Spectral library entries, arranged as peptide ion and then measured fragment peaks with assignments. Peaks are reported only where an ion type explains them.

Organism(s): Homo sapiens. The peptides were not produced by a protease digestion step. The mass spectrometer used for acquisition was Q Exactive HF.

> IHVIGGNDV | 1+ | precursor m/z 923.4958
251.150 406 b2 | 344.121 48 int GGND
350.219 1000 b3 | 407.243 27 int HVIG
435.309 107 a4 | 461.198 82 y5
463.303 580 b4 | 520.324 196 b5
556.276 64 y6-H2O | 574.283 401 y6
577.346 174 b6 | 673.351 364 y7
691.389 281 b7 | 806.416 427 b8
810.408 146 y8 | 905.486 273 p-H2O
906.468 376 p-NH3
Posterior probability: 0.99

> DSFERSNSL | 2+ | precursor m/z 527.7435
84.045 54 imm E-H2O | 86.097 781 imm L/I
87.056 43 imm N | 102.056 61 imm E
120.081 1000 imm F | 132.102 448 y1
175.072 866 a2 | 201.124 125 y2-H2O
202.083 45 int SN | 203.067 295 b2
207.113 107 int SF-CO | 219.134 212 y2
235.108 56 int SF | 249.124 44 int FE-CO
277.119 42 int FE | 332.125 93 b3-H2O
559.284 99 y5-NH3 | 576.310 208 y5
635.281 81 b5 | 687.342 86 y6-H2O
688.326 236 y6-NH3 | 705.352 609 y6
722.317 89 b6 | 808.362 76 a7
835.395 130 y7-NH3 | 836.349 182 b7
852.422 625 y7 | 895.391 54 a8
905.371 60 b8-H2O | 923.384 208 b8
Posterior probability: 0.99

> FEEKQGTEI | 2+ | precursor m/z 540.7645
84.045 98 imm E-H2O | 84.081 119 imm K-NH3
86.097 417 imm L/I | 101.071 25 imm Q
102.055 143 imm E | 120.081 1000 imm F
132.102 225 y1 | 231.098 27 int TE
240.134 64 int EK-H2O | 243.134 177 y2-H2O
249.123 502 a2 | 258.144 24 int EK
261.145 25 y2 | 277.118 235 b2
351.166 24 b6-H2O²⁺ | 386.203 49 int EKQ
406.160 21 b3 | 415.230 25 int KQGT
547.271 27 y5 | 662.312 45 b5
675.365 108 y6 | 786.399 110 y7-H2O
802.368 43 b7-H2O | 804.412 226 y7
820.383 35 b7 | 915.437 28 y8-H2O
933.447 64 y8 | 949.431 34 b8
Posterior probability: 0.99

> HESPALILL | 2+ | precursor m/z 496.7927
86.097 1000 imm L/I | 132.102 56 y1
227.176 31 y2-H2O | 245.186 151 y2
267.109 46 b2 | 282.182 14 int PAL
354.142 39 b3 | 522.231 88 b5
607.320 32 a6 | 617.304 37 b6-H2O
635.316 323 b6 | 720.403 31 a7
748.398 180 b7
Posterior probability: 0.99

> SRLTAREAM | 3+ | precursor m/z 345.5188
74.061 328 imm T | 84.045 123 imm E-H2O
86.097 639 imm L/I | 102.055 284 imm E
104.053 1000 imm M | 150.059 856 y1
227.114 305 b2-NH3 | 244.141 361 b2
329.229 108 a3 | 357.225 150 b3
407.731 201 b7²⁺ | 443.249 107 b8²⁺
458.272 106 b4 | 506.241 173 y4
577.276 232 y5
Posterior probability: 0.99

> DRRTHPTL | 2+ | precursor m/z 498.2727
70.066 61 imm P | 86.097 17 imm L/I
330.203 70 y3 | 424.214 12 b7-NH3²⁺
467.261 12 y4 | 489.268 53 p-H2O²⁺
649.318 66 b5-NH3 | 666.345 19 b5
880.512 163 y7 | 995.539 1000 p
Posterior probability: 0.99